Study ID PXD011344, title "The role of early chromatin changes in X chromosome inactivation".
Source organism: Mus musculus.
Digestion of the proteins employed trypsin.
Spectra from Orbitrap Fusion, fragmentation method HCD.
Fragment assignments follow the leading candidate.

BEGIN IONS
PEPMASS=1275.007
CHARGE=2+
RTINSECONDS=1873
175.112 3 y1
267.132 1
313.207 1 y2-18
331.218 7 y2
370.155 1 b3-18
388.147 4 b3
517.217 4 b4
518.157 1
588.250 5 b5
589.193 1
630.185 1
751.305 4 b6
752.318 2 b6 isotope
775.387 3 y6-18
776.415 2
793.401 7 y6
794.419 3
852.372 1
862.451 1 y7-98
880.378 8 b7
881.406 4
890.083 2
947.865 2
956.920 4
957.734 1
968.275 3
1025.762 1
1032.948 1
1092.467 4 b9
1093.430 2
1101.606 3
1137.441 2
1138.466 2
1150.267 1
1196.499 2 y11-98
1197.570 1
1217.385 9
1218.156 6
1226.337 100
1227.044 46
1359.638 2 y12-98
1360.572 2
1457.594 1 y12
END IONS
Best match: SYHEAYEPDYGGGYS[Phospho]PSYDRR
Est. probability: 85%
Close rivals: SYHEAYEPDYGGGYSPS[Phospho]YDRR (prob. 5%)
Calculated mass: 2547.9969 Da | Intensity explained: 23% | Protein's organism: Mus musculus | Precursor neutral mass: 2547.999 Da | Order taken from the database: S1-H3, P8-D9, Y10-S15, P16-D19